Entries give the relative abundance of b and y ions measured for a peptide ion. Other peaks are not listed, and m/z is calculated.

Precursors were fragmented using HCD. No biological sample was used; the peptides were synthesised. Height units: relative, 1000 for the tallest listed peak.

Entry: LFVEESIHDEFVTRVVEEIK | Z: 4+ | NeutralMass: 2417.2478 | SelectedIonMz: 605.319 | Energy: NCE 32
147.113 : 230 [y1] / 260.197 : 380 [y2] / 261.160 : 490 [b2] / 360.228 : 20 [b3]
389.239 : 50 [y3] / 518.282 : 40 [y4] / 534.282 : 100 [y13+++] / 568.286 : 10 [b14+++]
571.977 : 20 [y14+++] / 600.988 : 100 [y15+++] / 610.356 : 40 [y10++] / 617.350 : 20 [y5]
644.002 : 170 [y16+++] / 674.877 : 70 [y11++] / 687.016 : 300 [y17+++] / 716.419 : 20 [y6]
720.039 : 750 [y18+++] / 720.360 : 1000 [b18+++] / 732.391 : 170 [y12++] / 769.062 : 170 [y19+++]
800.920 : 400 [y13++] / 857.462 : 80 [y14++] / 900.978 : 220 [y15++] / 901.460 : 200 [b15++]
965.499 : 210 [y16++] / 1030.021 : 170 [y17++] / 1348.747 : 10 [y11] / 1463.774 : 10 [y12]

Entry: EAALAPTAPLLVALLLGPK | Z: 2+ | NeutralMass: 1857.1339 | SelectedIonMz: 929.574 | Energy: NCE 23
201.087 : 20 [b2] / 272.124 : 160 [b3] / 301.187 : 20 [y3] / 385.208 : 190 [b4]
456.245 : 590 [b5] / 553.298 : 20 [b6] / 654.346 : 20 [b7] / 701.955 : 310 [y14++]
711.476 : 10 [y7] / 725.383 : 120 [b8] / 737.474 : 160 [y15++] / 794.016 : 20 [y16++]
810.545 : 10 [y8] / 829.534 : 20 [y17++] / 1133.766 : 230 [y11] / 1204.803 : 40 [y12]
1305.850 : 30 [y13] / 1402.903 : 1000 [y14] / 1473.940 : 140 [y15]

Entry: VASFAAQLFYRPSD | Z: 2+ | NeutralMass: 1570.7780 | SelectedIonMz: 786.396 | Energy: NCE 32
171.113 : 180 [b2] / 258.145 : 190 [b3] / 318.130 : 210 [y3] / 405.213 : 200 [b4]
474.231 : 190 [y4] / 476.250 : 170 [b5] / 547.287 : 40 [b6] / 637.294 : 260 [y5]
784.362 : 390 [y6] / 897.446 : 320 [y7] / 1025.505 : 290 [y8] / 1096.542 : 1000 [y9]
1098.562 : 120 [b10] / 1167.579 : 840 [y10] / 1254.663 : 50 [b11] / 1314.648 : 40 [y11]
1401.680 : 80 [y12] / 1472.717 : 40 [y13]

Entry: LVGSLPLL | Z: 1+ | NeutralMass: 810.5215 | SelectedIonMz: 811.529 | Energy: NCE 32
213.160 : 150 [b2] / 245.186 : 110 [y2] / 270.181 : 70 [b3] / 342.239 : 1000 [y3]
357.213 : 200 [b4] / 455.323 : 80 [y4] / 470.297 : 70 [b5] / 567.350 : 30 [b6]
680.434 : 20 [b7]

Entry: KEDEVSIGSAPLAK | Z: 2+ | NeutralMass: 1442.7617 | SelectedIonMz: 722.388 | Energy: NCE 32
147.113 : 280 [y1] / 218.150 : 450 [y2] / 258.145 : 140 [b2] / 331.234 : 80 [y3]
373.172 : 200 [b3] / 428.287 : 1000 [y4] / 429.714 : 20 [b8++] / 499.324 : 140 [y5]
502.214 : 120 [b4] / 508.748 : 30 [b10++] / 557.275 : 100 [b11++] / 586.356 : 100 [y6]
601.283 : 290 [b5] / 613.817 : 20 [b12++] / 643.377 : 630 [y7] / 688.315 : 130 [b6]
756.461 : 200 [y8] / 801.399 : 160 [b7] / 843.493 : 750 [y9] / 858.420 : 40 [b8]
942.562 : 240 [y10] / 945.452 : 70 [b9] / 1016.490 : 350 [b10] / 1071.604 : 130 [y11]
1113.542 : 10 [b11] / 1186.631 : 310 [y12] / 1226.626 : 110 [b12] / 1297.663 : 90 [b13]
1315.674 : 190 [y13]

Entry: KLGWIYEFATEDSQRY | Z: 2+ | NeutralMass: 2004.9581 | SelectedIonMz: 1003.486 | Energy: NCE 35
182.081 : 156 [y1] / 242.186 : 146 [b2] / 299.208 : 167 [b3] / 338.182 : 62 [y2]
466.241 : 73 [y3] / 485.287 : 177 [b4] / 553.273 : 1000 [y4] / 598.371 : 240 [b5]
668.300 : 240 [y5] / 761.434 : 135 [b6] / 797.342 : 146 [y6] / 890.477 : 135 [b7]
898.390 : 333 [y7] / 969.427 : 479 [y8] / 1037.546 : 73 [b8] / 1116.496 : 542 [y9]
1245.538 : 500 [y10] / 1408.602 : 500 [y11] / 1521.686 : 94 [y12]

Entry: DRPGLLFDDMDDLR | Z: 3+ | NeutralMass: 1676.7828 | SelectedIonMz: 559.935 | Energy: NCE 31
175.119 : 190 [y1] / 270.150 : 20 [b5++] / 272.135 : 90 [b2] / 288.203 : 370 [y2]
325.152 : 30 [y5++] / 326.692 : 60 [b6++] / 400.227 : 50 [b7++] / 403.230 : 130 [y3]
426.210 : 60 [b4] / 513.714 : 50 [y8++] / 518.257 : 360 [y4] / 539.294 : 710 [b5]
649.297 : 330 [y5] / 652.378 : 1000 [b6] / 764.324 : 410 [y6] / 799.446 : 100 [b7]
879.351 : 510 [y7] / 914.473 : 80 [b8] / 1026.420 : 210 [y8] / 1029.500 : 120 [b9]

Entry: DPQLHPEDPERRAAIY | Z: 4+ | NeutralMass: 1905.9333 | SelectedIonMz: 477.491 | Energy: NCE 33
182.081 : 90 [y1] / 213.087 : 30 [b2] / 341.146 : 20 [b3] / 375.224 : 80 [y6++]
407.207 : 20 [y10+++] / 409.196 : 80 [b7++] / 439.558 : 380 [y11+++] / 454.230 : 20 [b4]
485.244 : 80 [y12+++] / 488.272 : 1000 [y8++] / 522.939 : 20 [y13+++] / 545.786 : 60 [y9++]
565.625 : 20 [y14+++] / 597.976 : 40 [y15+++] / 610.307 : 70 [y10++] / 658.833 : 360 [y11++]
727.363 : 60 [y12++] / 783.905 : 20 [y13++] / 817.384 : 10 [b7]

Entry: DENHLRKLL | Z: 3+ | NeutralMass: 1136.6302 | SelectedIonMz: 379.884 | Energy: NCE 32
132.102 : 510 [y1] / 245.077 : 220 [b2] / 245.186 : 170 [y2] / 265.195 : 50 [y4++]
321.737 : 110 [y5++] / 373.281 : 50 [y3] / 390.266 : 800 [y6++] / 447.233 : 100 [b7++]
447.288 : 370 [y7++] / 503.775 : 90 [b8++] / 511.809 : 160 [y8++] / 529.382 : 640 [y4]
642.466 : 1000 [y5] / 779.525 : 210 [y6]

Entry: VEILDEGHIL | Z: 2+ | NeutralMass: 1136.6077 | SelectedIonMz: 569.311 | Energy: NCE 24
132.102 : 60 [y1] / 229.118 : 980 [b2] / 245.186 : 30 [y2] / 342.202 : 380 [b3]
398.714 : 20 [y7++] / 439.266 : 80 [y4] / 447.222 : 30 [b8++] / 455.256 : 190 [y8++]
503.764 : 70 [b9++] / 519.777 : 30 [y9++] / 568.309 : 120 [y5] / 570.313 : 30 [b5]
683.336 : 550 [y6] / 796.420 : 700 [y7] / 893.436 : 40 [b8] / 909.504 : 1000 [y8]
1006.520 : 20 [b9] / 1038.547 : 140 [y9]

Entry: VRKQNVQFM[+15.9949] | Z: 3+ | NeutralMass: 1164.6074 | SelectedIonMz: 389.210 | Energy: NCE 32
166.053 : 1000 [y1] / 192.640 : 28 [b3++] / 256.177 : 338 [b2] / 256.669 : 127 [b4++]
313.122 : 169 [y2] / 313.690 : 169 [b5++] / 363.224 : 366 [b6++] / 384.272 : 352 [b3]
427.254 : 155 [b7++] / 512.330 : 282 [b4] / 626.373 : 324 [b5] / 725.442 : 113 [b6]
853.500 : 99 [b7]

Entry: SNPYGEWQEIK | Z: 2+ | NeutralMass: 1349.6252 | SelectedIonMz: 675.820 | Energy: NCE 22
147.113 : 30 [y1] / 202.082 : 120 [b2] / 260.197 : 10 [y2] / 299.135 : 20 [b3]
462.198 : 20 [b4] / 517.298 : 10 [y4] / 575.282 : 1000 [y9++] / 703.377 : 30 [y5]
832.420 : 10 [y6] / 889.441 : 70 [y7] / 1052.505 : 20 [y8] / 1149.557 : 110 [y9]